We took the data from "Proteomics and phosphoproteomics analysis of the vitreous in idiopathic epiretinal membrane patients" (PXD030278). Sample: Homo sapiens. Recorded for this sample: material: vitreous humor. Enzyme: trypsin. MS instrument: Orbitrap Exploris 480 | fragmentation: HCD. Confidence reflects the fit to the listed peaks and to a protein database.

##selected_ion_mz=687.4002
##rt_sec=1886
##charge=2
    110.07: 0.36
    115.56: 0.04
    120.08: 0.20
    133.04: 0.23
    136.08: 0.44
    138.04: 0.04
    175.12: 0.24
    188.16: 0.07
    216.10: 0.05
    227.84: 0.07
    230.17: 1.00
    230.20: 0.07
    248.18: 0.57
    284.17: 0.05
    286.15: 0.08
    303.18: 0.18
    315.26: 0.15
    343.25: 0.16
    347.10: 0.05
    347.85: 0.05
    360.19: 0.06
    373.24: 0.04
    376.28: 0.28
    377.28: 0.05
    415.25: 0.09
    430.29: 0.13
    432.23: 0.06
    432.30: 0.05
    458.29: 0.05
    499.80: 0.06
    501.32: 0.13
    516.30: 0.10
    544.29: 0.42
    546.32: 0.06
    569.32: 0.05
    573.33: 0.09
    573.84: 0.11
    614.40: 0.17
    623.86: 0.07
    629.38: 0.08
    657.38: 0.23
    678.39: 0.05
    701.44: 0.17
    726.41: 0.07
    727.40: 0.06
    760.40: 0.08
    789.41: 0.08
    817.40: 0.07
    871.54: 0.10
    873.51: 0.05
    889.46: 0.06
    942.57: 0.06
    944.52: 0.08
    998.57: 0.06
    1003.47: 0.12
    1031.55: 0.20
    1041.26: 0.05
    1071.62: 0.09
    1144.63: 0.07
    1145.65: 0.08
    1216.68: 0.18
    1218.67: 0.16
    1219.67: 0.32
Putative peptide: (+229.16)-LSALSLGAEQR (prob. 99%)
Mods: a TMT 6/10/11-plex tag on the N-terminus; Molecular formula: C56[13C]4H105N16[15N]O19; Theoretical neutral mass: 1372.7877 Da; Mass error: -1.4 ppm; Intensity explained: 34%; Backbone bonds with an ion: 8 of 10; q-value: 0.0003; Observed mass: 1372.786 Da
Peak identities:
175.12,y1
230.17,whole tag
286.15,y2-NH3
303.18,y2
315.26,a1
343.25,b1
430.29,b2
501.32,b3
614.40,b4
678.39,prec-H2O++
701.44,b5
760.40,y7
871.54,b7
944.52,y9
1031.55,y10
1071.62,b9